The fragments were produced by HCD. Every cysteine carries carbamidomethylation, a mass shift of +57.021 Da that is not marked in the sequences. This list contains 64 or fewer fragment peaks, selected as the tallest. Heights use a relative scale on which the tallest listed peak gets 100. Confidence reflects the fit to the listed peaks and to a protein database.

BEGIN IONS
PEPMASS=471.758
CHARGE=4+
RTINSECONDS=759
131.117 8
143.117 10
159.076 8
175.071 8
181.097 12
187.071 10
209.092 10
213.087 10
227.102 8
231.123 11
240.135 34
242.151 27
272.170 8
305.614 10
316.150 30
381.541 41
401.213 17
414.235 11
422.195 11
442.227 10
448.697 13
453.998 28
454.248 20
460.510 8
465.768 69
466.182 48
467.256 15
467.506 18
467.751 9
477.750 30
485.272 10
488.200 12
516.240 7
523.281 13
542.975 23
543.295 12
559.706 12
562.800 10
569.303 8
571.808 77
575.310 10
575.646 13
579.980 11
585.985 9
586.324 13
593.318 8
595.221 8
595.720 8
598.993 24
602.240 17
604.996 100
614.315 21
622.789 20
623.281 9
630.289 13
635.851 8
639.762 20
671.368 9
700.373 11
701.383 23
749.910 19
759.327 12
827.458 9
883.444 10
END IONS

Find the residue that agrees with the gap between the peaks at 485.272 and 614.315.
The gap amounts to 129.043; the matching residue is glutamate (E) at residue mass 129.043.

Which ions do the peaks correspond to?
159.076 internal GE-CO, 187.071 internal GE, 209.092 internal PE-H2O, 213.087 internal PD, 227.102 internal PE, 316.150 y3, 381.541 y10(3+), 414.235 internal GEKV, 453.998 y16(4+), 454.248 y16(4+) M+1, 465.768 y8(2+), 467.256 y12(3+), 467.506 precursor-NH3(4+), 477.750 b9(2+), 485.272 b5, 523.281 y9(2+), 542.975 y14(3+), 562.800 y10-H2O(2+), 571.808 y10(2+), 585.985 y15(3+), 586.324 a6, 598.993 b16(3+), 604.996 y16(3+), 614.315 b6, 635.851 y11(2+), 700.373 y12(2+), 701.383 y6, 749.910 y13(2+)

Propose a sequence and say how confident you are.
* AGEKVEKPDTKEKKPEA, 99%